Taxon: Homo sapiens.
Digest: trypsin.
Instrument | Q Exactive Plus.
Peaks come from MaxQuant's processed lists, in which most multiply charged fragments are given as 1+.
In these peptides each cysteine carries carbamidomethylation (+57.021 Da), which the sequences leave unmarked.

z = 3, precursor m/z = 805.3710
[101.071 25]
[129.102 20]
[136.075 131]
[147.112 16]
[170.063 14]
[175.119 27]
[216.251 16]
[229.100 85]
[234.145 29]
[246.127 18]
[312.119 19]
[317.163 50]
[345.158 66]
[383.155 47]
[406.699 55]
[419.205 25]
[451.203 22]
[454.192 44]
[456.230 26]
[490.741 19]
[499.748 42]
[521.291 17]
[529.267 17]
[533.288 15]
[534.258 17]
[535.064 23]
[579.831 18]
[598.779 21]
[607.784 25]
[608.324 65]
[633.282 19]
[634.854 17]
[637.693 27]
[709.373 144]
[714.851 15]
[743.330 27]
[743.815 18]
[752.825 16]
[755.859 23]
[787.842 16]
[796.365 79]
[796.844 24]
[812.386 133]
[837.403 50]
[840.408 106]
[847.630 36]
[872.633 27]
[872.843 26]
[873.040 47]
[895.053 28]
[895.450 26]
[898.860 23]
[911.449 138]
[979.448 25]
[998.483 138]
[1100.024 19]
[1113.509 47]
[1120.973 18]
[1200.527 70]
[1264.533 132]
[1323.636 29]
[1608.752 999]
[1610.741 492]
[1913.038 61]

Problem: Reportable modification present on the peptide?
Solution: No modification to report.

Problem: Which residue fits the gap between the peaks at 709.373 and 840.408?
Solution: The step is 131.035; methionine (M) has residue mass 131.040 and matches it.

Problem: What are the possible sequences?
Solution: TGVRDPADVSSESDSAMTSSTVSK (prob. 98%)

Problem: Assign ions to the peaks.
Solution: 147.11: y1 | 234.15: y2 | 521.29: y5 | 608.32: y6 | 709.37: y7 | 840.41: y8 | 1113.51: y11 | 1200.53: y12 | 529.27: b5 | 812.39: b8 | 406.70: b8 2+ | 911.45: b9 | 456.23: b9 2+ | 998.48: b10 | 499.75: b10 2+ | 607.78: b12 2+ | 787.84: b16 2+ | 129.10: y1-H2O | 490.74: b10-H2O 2+ | 534.26: b11-H2O 2+ | 598.78: b12-H2O 2+ | 743.33: b15-H2O 2+ | 743.82: b15-NH3 2+

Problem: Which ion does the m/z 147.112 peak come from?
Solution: The peak at m/z 147.112 is the ion y1, which here means the last residue (K), charge 1+.

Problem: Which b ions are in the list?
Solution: b5, b8, b9, b10, b12 and b16.

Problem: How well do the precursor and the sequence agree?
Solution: The computed m/z is 805.3711; the error is therefore -0.1 ppm.